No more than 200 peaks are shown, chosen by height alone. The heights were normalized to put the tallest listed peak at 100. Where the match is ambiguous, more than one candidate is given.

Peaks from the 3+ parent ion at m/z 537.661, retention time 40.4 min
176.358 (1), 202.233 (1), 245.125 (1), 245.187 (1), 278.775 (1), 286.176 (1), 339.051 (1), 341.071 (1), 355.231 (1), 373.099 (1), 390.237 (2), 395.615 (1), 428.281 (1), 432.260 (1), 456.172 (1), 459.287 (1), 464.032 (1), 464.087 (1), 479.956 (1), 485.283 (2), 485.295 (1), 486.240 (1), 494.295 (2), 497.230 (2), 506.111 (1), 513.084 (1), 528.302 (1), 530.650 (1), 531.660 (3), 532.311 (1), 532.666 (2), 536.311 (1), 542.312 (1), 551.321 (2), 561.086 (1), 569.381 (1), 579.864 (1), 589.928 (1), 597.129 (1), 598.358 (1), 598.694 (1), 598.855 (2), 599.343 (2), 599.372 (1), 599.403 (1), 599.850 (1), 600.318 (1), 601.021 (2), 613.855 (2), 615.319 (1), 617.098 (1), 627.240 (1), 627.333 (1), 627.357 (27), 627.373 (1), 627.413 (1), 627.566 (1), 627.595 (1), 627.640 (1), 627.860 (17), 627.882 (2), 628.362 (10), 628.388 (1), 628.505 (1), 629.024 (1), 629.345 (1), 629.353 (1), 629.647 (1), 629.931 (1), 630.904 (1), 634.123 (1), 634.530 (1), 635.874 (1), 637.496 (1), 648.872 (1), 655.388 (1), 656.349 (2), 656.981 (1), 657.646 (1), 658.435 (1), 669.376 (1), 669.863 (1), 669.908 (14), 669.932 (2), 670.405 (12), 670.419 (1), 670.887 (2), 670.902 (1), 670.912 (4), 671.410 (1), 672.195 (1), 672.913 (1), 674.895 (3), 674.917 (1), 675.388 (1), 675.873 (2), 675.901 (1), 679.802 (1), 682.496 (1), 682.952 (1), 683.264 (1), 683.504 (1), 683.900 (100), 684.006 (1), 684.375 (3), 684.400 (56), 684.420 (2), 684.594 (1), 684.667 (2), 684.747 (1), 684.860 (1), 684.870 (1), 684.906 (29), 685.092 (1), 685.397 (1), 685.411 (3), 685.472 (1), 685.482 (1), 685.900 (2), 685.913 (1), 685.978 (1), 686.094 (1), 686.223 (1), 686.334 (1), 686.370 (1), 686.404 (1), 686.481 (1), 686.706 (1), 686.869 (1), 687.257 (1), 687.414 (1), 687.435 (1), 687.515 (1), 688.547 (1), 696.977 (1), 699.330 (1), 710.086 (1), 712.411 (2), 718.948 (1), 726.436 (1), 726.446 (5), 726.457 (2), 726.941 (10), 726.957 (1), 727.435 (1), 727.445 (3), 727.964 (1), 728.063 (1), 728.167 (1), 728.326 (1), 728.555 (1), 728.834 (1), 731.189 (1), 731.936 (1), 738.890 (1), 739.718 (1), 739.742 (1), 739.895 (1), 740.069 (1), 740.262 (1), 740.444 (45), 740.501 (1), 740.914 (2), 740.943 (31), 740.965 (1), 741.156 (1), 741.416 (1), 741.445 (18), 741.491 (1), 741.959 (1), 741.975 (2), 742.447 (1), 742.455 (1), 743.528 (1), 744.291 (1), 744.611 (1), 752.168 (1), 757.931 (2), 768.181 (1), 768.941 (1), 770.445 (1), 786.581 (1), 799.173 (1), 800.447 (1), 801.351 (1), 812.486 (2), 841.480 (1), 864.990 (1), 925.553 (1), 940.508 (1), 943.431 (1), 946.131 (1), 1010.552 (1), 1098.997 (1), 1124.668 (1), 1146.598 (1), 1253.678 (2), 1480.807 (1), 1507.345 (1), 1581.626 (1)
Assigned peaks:
245.187 → y_2+
599.372 → y_13++
627.882 → y_14++
684.420 → y_15++
485.283 → b_5+
655.388 → b_7+
712.411 → b_8+
542.312 → b_12++
598.855 → b_13++
627.357 → b_14++
683.900 → b_15++
740.444 → b_16++
674.895 → b_15-H2O++
731.936 → b_16-NH3++
531.660 → parent-H2O+++
628.388 → y_14++ 13C
684.400 → b_15++ 13C
740.943 → b_16++ 13C
Sequences that fit:
* SRLGALGGSRAGLGLLL, probability 99%
Modified residues: none
Elemental formula: C70H127N23O20
Intensity explained: 51%
From protein: Regulator of microtubule dynamics protein 3 (Rmdn3, Q3UJU9)
Location: 2-18
Taxon: Mus musculus
Observed mass: 1609.961 Da
Residues whose order the peaks leave open: S1-R2, L6-G7, S9-G12

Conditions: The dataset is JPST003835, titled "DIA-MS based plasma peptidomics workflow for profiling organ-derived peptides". The sample is from Mus musculus. Experimental condition: material: liver; extract: endogenous peptide extract. The peptides were analyzed without enzymatic digestion. Instrument = timsTOF HT.